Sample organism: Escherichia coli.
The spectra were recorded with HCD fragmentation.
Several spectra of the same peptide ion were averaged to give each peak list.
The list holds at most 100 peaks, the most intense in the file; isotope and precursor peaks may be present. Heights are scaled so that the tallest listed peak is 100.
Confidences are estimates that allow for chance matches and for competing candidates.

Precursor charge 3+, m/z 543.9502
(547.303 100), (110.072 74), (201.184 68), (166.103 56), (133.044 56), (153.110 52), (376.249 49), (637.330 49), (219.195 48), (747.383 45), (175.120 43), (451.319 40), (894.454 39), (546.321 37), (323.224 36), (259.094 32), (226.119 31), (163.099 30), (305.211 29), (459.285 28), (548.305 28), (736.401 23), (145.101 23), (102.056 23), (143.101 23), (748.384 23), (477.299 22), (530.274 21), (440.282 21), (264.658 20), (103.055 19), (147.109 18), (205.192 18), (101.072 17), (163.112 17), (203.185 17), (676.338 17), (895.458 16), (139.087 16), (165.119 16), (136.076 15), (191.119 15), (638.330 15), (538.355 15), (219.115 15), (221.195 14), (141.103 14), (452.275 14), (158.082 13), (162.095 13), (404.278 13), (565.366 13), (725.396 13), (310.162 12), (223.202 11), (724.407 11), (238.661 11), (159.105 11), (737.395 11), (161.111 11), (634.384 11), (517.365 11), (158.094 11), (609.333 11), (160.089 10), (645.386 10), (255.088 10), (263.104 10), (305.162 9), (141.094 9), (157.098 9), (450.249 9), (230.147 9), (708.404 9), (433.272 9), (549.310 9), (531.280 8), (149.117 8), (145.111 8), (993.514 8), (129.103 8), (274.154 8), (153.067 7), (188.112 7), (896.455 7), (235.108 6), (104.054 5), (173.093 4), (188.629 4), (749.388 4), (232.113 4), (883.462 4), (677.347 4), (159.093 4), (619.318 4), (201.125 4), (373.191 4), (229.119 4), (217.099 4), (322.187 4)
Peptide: (itraq8)-ATC(cam)VFAEPQFR - high
Elemental formula: C66[13C]7H112N19[15N]O20S
Theoretical neutral mass: 1628.8288 Da
Backbone bonds with an ion: 10 of 10
Taxon: Escherichia coli
Residues whose order the peaks leave open: none
Ion assignments:
imm Q	101.072
imm E	102.056
imm C(cam)	133.044
y(1)-NH3	158.094
y(1)	175.120
y(4)²⁺	274.154
y(2)-NH3	305.162
cleaved tag	305.211
y(2)	322.187
int PQF	373.191
b(1)	376.249
y(3)	450.249
b(2)-H2O	459.285
b(2)	477.299
y(4)-NH3	530.274
y(4)-NH3 13C	531.280
y(4)	547.303
y(4) 13C	548.305
y(4) 13C2	549.310
a(3)	609.333
b(3)-H2O	619.318
b(3)	637.330
b(3) 13C	638.330
y(5)	676.338
y(5) 13C	677.347
a(4)	708.404
b(4)	736.401
b(4) 13C	737.395
y(6)	747.383
y(6) 13C	748.384
y(6) 13C2	749.388
b(5)	883.462
y(7)	894.454
y(7) 13C	895.458
y(7) 13C2	896.455
y(8)	993.514